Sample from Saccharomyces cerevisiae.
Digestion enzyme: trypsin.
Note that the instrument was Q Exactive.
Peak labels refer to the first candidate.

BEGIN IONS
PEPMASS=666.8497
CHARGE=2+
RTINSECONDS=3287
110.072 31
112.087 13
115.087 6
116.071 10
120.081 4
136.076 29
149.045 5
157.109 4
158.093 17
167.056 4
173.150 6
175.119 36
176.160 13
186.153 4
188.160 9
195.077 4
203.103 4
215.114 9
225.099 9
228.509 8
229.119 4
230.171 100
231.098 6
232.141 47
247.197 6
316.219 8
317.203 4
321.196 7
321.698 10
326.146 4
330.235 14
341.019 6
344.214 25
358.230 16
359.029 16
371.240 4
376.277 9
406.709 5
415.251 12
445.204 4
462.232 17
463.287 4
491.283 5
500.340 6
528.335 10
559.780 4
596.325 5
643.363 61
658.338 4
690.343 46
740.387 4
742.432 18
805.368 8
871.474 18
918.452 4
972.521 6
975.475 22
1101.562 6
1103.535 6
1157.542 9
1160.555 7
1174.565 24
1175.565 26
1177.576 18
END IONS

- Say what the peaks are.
  175.12 y1; 232.14 y2; 462.23 y4; 690.34 y6; 805.37 y7; 918.45 y8; 975.48 y9; 358.23 b1; 415.25 b2; 528.34 b3; 643.36 b4; 742.43 b5; 871.47 b6; 972.52 b7; 1101.56 b8; 157.11 y1-18; 158.09 y1-17; 215.11 y2-17; 445.20 y4-17; 330.24 a1; 500.34 a3; 658.34 p-17^2; 203.10 internal ET-28; 229.12 internal ID; 231.10 internal ET; 112.09 Imm-R-17; 230.17 tag ion

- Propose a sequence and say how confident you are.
  (tmt)-QGIDVETEGR (near certain)